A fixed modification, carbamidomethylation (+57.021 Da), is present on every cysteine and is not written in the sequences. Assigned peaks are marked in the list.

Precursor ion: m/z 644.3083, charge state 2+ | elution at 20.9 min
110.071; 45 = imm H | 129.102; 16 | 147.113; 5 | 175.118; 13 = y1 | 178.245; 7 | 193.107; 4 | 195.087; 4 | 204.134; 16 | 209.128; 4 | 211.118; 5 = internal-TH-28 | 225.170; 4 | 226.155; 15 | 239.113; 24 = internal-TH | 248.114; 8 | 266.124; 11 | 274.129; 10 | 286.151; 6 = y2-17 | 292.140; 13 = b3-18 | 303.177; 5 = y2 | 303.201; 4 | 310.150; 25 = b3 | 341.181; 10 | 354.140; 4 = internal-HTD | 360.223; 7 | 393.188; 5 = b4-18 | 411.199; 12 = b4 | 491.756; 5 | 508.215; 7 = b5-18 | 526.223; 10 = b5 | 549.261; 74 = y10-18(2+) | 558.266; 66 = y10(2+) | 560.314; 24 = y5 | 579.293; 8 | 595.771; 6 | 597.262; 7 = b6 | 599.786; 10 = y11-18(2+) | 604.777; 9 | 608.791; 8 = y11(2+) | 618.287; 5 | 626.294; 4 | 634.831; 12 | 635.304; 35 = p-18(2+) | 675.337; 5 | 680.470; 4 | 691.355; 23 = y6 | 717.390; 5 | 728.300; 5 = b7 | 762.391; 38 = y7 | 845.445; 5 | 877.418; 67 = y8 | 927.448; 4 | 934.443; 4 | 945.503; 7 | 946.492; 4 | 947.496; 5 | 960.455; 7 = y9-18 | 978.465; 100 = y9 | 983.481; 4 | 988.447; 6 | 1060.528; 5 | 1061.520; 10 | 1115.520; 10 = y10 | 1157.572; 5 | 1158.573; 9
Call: ATHTDAMGSIQR
Match confidence: 99%
Modified residues: none; Calculated monoisotopic mass: 1286.6037 Da; Error: -1.3 ppm; Bonds covered: 9 of 11; Order taken from the database: G8-I10

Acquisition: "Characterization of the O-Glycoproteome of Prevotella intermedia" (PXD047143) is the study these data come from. The biological material was derived from Prevotella intermedia ATCC 25611 = DSM 20706. Sample conditions: strain: ATCC 25611. The proteins had been digested by trypsin. The fragmentation method was HCD, and the measurements were made on Orbitrap Fusion Lumos.